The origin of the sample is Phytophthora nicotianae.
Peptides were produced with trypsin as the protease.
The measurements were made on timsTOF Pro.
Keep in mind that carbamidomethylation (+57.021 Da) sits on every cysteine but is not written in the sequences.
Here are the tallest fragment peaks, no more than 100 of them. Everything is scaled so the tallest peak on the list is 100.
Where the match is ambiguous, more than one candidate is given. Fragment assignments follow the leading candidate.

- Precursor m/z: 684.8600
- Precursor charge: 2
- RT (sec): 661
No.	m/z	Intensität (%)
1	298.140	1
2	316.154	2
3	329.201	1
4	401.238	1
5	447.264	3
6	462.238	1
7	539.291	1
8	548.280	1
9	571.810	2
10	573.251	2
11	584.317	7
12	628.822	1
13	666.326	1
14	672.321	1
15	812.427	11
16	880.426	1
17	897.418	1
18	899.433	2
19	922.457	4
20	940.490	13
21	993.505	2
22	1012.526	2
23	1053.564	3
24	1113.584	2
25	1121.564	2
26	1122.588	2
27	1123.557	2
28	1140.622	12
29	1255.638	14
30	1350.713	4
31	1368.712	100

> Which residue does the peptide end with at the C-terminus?
K = lysine.

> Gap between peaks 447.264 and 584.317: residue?
Gap 137.053: histidine (H), residue mass 137.059.

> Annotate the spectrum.
447.26 (y4), 584.32 (y5 +H), 812.43 (y7 +EV), 940.49 (y8 +Q), 1053.56 (y9 +L), 1140.62 (y10 +S), 1255.64 (y11 +D), 316.15 (b3 +IDS), 922.46 (b8), 993.51 (b9 +A), 1121.56 (b10 +Q), 462.24 (y8-17(2+)), 1122.59 (y10-18), 1123.56 (y10-17), 298.14 (b3-18), 539.29 (b5-18), 1368.71 (prec)

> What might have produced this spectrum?
IDSLQEVHAQTK
Certainty: 0.99

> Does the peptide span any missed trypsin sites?
Count: 0.